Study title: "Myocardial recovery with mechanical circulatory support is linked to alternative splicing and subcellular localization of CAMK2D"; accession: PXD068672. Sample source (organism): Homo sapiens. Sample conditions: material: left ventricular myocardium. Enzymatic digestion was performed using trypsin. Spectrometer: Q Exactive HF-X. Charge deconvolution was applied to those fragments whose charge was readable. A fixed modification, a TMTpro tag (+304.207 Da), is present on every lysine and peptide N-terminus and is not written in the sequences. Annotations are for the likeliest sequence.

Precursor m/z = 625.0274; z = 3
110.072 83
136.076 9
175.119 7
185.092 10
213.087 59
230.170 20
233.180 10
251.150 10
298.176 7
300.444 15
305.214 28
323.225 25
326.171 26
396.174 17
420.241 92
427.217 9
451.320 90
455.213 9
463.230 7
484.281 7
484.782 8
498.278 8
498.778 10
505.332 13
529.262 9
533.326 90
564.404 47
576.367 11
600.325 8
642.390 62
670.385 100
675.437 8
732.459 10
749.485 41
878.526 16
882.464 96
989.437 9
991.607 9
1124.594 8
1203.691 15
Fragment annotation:
* 110.072 = immonium H
* 185.092 = PD-CO internal
* 213.087 = PD internal
* 251.150 = LH internal
* 305.214 = cleaved tag
* 326.171 = PDL internal
* 420.241 = b1+
* 451.320 = y1+
* 455.213 = PDLE internal
* 463.230 = LHPD internal
* 498.278 = b6++
* 498.778 = b6++ isotope
* 505.332 = a2+
* 533.326 = b2+
* 564.404 = y2+
* 642.390 = a3+
* 670.385 = b3+
* 675.437 = y3-NH3+
* 732.459 = y4-NH3+
* 749.485 = y4+
* 878.526 = y5+
* 882.464 = b5+
* 991.607 = y6+
* 1124.594 = b7+
* 1203.691 = y8+
Candidates, best first:
1. DLHPDLEGQLK (confidence 99%)
Modified residues: only the fixed ones; Intensity explained: 85%; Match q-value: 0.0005; Protein match: UDP-glucose:glycoprotein glucosyltransferase 1 (UGGT1, Q9NYU2); Location: 292-302; Protein's organism: Homo sapiens; Measured neutral mass: 1872.060 Da